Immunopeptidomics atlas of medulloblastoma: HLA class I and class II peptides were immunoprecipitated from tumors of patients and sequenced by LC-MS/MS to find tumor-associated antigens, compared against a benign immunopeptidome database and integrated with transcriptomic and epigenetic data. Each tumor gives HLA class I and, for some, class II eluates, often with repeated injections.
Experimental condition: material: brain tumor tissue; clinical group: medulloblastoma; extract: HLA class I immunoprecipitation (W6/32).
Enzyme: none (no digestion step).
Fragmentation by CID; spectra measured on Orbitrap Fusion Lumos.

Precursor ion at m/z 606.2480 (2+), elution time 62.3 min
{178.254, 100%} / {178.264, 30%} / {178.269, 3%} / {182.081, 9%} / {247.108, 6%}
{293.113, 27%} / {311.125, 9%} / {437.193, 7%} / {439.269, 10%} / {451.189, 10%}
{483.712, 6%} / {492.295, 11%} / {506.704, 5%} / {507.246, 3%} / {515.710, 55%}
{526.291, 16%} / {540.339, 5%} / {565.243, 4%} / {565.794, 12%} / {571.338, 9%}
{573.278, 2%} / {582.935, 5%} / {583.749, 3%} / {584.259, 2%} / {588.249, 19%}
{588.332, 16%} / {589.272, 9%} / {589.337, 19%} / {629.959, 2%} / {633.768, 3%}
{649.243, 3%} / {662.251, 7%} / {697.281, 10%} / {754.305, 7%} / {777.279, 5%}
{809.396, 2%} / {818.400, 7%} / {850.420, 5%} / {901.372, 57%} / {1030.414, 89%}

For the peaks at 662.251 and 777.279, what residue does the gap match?
The spacing of 115.028 matches aspartate (D), whose residue mass is 115.027.

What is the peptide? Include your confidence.
RMFDM(+15.99)GFEY [firm]

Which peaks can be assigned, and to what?
182.081 -> y1, 293.113 -> y2-H2O, 311.125 -> y2, 451.189 -> b7++, 506.704 -> b8-H2O++, 515.710 -> b8++, 662.251 -> y5, 697.281 -> b5, 754.305 -> b6, 777.279 -> y6, 901.372 -> b7, 1030.414 -> b8